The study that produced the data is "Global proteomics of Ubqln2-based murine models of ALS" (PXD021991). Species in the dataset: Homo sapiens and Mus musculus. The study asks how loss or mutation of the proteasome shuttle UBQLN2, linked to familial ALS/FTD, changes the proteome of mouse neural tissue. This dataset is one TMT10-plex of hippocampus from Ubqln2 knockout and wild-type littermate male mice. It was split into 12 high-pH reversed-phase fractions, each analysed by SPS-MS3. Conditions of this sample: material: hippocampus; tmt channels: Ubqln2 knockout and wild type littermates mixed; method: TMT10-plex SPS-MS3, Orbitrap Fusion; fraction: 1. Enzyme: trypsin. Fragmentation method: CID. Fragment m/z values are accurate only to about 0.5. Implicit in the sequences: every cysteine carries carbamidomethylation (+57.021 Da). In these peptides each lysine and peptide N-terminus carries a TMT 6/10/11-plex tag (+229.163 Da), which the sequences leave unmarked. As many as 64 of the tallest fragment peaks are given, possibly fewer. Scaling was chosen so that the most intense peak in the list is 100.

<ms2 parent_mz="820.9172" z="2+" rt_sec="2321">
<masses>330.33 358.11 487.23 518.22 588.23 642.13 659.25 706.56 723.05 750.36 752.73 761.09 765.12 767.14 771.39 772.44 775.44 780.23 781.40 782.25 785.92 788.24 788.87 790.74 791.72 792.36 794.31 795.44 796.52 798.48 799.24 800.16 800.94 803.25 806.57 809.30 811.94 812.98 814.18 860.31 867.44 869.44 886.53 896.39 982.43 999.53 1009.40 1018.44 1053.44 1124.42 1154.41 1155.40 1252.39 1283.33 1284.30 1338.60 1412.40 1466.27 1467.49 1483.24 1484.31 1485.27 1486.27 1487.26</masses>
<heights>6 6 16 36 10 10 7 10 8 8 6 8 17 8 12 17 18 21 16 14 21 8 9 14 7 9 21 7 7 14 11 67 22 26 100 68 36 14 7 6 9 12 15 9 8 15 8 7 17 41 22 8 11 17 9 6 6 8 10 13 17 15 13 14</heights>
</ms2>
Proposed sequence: QETAINIGYSCR (99%)
Calculated mass: 1639.8191 Da
Mass error: +0.5 ppm
Explained intensity: 22%
Ions assigned:
ion	m/z
y5	642.13
y9	1053.44
y10	1154.41
b1	358.11
b2	487.23
b3	588.23
b4	659.25
b5	772.44
b6	886.53
b7	999.53
y9-H2O++	518.22
a1	330.33
y7 or b6-NH3	869.44
p-H2O++	811.94
y10 isotope	1155.40